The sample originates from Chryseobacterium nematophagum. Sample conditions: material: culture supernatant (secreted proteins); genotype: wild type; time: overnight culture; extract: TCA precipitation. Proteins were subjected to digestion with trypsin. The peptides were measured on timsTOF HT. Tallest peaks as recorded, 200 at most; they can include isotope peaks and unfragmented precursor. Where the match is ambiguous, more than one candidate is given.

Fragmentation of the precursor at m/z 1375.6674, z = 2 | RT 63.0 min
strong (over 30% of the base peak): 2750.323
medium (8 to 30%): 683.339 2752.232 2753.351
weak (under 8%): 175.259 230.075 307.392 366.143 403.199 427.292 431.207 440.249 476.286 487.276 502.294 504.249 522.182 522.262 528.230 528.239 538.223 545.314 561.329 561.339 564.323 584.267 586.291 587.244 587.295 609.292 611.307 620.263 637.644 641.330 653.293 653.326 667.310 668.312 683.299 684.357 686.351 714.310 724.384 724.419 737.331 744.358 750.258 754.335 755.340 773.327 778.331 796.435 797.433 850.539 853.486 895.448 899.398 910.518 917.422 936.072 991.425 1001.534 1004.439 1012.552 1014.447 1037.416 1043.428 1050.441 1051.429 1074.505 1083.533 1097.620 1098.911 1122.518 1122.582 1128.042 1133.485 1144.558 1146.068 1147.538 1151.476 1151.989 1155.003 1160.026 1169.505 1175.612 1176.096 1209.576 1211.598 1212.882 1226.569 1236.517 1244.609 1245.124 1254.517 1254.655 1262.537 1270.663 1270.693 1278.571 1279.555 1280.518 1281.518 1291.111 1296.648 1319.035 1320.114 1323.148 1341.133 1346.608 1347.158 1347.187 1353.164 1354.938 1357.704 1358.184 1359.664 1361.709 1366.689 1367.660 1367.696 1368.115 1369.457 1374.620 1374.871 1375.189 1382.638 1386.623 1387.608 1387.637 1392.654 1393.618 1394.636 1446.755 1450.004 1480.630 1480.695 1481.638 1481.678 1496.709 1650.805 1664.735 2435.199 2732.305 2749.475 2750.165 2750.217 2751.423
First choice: LGYSYTSYDTQISPYTLLPFEYK isolated at M+1 (55%) / LGYSYTSYDTQ(deam)ISPYTLLPFEYK (5%)
The extra dalton could be deamidation or an isotope peak.
Measured neutral mass: 2749.320 Da (M+1 peak)
Interpreted peaks for the leading candidate: 683.339 = y(5), 1357.704 = y(11), 1270.663 = y(10), 1050.441 = b(9), 587.295 = y(4) isotope, 403.199 = b(4)-H2O, 667.310 = b(6)-H2O, 1133.485 = b(10)-H2O, 584.267 = b(5), 586.291 = y(4), 668.312 = b(6)-H2O isotope, 1279.555 = b(11), 755.340 = b(7)-H2O isotope, 754.335 = b(7)-H2O, 1083.533 = y(18)++